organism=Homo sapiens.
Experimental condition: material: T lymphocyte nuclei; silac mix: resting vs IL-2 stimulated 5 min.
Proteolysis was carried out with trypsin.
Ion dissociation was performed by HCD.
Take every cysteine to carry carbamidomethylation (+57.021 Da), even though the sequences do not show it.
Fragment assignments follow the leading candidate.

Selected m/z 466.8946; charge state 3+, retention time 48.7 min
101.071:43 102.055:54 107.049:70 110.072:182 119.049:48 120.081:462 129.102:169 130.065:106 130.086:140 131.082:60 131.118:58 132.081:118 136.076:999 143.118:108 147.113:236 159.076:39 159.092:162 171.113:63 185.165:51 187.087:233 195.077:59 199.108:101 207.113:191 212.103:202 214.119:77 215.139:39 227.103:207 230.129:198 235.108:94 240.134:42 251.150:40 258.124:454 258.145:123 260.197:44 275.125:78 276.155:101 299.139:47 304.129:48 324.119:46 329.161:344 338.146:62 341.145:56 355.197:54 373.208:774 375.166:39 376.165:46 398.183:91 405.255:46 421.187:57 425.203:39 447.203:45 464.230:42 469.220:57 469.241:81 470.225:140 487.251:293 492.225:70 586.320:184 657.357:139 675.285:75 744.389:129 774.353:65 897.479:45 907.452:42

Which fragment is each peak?
147.113 (y1), 276.155 (y2), 373.208 (y3), 487.251 (y4), 586.320 (y5), 657.357 (y6), 744.389 (y7), 907.452 (y8), 258.124 (b2), 329.161 (b3), 492.225 (b4), 129.102 (y1-H2O), 130.086 (y1-NH3), 258.145 (y2-H2O), 355.197 (y3-H2O), 469.241 (y4-H2O), 470.225 (y4-NH3), 230.129 (a2), 464.230 (a4), 131.082 (internal-SA-CO), 143.118 (internal-AV-CO), 159.076 (internal-SA), 171.113 (internal-AV), 199.108 (internal-PE-CO), 207.113 (internal-AY-CO), 212.103 (internal-NP), 214.119 (internal-VN), 227.103 (internal-PE), 235.108 (internal-AY), 341.145 (internal-NPE), 421.187 (internal-WAY), 102.055 (immonium E), 136.076 (immonium Y), 159.092 (immonium W)

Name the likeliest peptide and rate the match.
{"AWAYYSAVNPEK": "99%"}

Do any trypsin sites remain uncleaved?
It has none.

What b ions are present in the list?
b2, b3 and b4.

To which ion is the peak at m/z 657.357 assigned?
m/z 657.357 corresponds to y6, i.e. the last 6 residues (AVNPEK), charge 1+.

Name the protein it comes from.
Coagulation factor V (F5, P12259), residues 1727 to 1738.